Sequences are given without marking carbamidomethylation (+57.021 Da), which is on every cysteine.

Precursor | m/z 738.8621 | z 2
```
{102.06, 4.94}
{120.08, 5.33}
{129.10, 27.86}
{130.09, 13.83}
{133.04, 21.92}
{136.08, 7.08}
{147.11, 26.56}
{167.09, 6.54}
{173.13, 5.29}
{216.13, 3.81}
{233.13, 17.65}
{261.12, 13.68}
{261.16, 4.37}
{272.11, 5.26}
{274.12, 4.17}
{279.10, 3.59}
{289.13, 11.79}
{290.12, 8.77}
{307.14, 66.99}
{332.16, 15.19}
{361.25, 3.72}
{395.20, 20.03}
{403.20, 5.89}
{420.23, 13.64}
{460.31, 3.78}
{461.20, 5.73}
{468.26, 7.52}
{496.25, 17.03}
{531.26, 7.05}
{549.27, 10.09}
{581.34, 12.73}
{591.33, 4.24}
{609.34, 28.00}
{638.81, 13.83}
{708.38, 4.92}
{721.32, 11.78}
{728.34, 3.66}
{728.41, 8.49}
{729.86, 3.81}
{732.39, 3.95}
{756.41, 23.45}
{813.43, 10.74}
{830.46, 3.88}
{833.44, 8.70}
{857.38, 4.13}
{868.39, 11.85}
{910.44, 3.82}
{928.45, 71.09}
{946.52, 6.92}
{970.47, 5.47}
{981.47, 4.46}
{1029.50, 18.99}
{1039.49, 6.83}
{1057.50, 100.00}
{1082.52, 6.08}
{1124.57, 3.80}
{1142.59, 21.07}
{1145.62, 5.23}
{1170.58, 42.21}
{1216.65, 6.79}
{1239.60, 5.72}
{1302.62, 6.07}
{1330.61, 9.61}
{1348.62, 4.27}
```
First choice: (ac)-YNFKLN(deam)FSLCK (fair, 80%) / (ac)-YN(deam)FKLNFSLCK (speculative, 20%)
Precursor neutral mass: 1475.710 Da
Fragment assignments under the best match: 147.11 [y1] | 307.14 [y2] | 420.23 [y3] | 708.38 [b5] | 970.47 [b7] | 1057.50 [b8] | 1170.58 [b9] | 1330.61 [b10] | 129.10 [y1-H2O] | 130.09 [y1-NH3] | 289.13 [y2-H2O] | 290.12 [y2-NH3] | 403.20 [y3-NH3] | 1039.49 [b8-H2O] | 1029.50 [a8] | 1142.59 [a9] | 1302.62 [a10] | 729.86 [precursor-H2O++] | 120.08 [imm(F)] | 133.04 [imm(C(cam))] | 136.08 [imm(Y)]

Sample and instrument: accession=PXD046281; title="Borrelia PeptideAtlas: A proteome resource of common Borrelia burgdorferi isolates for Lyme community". The sample was taken from Borreliella burgdorferi. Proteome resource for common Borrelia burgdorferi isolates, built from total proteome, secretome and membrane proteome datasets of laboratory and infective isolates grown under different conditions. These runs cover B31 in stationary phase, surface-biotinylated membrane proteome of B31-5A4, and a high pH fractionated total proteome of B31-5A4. Sample conditions: run type: fraction series; strain: B31-5A4; extract: total proteome, high pH reversed-phase fractionation; fraction: fraction 1.